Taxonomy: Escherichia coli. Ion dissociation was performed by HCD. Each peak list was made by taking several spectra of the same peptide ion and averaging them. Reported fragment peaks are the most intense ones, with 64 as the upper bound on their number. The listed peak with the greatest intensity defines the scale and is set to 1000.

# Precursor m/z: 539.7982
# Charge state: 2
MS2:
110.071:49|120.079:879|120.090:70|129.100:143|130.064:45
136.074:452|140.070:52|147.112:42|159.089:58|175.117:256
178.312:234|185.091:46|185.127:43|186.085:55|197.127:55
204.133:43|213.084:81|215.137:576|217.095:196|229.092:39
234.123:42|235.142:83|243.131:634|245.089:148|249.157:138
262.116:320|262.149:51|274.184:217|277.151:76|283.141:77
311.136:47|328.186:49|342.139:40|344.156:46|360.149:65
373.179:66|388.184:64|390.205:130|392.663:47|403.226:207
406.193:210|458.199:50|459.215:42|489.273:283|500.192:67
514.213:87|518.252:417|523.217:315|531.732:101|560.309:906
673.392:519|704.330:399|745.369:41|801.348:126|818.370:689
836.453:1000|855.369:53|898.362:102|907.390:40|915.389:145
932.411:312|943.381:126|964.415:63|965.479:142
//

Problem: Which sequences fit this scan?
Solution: {"LEYLAVQSR": "almost certain"}

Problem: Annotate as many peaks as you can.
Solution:
136.074 → Y immonium
175.117 → y1
185.127 → int(LA)
215.137 → a2
243.131 → b2
249.157 → int(YL-CO)
262.149 → y2
277.151 → int(YL)
373.179 → y3-NH3
388.184 → b3-H2O
390.205 → y3
406.193 → b3
489.273 → y4
560.309 → y5
673.392 → y6
836.453 → y7

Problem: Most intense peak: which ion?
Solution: The peak at m/z 836.453 is y7: the last 7 residues (YLAVQSR), charge 1+.

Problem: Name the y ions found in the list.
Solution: y1, y2, y3, y4, y5, y6 and y7.

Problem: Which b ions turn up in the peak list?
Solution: b2 and b3.

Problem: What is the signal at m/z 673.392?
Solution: What appears at m/z 673.392 is y6, namely the last 6 residues (LAVQSR), charge 1+.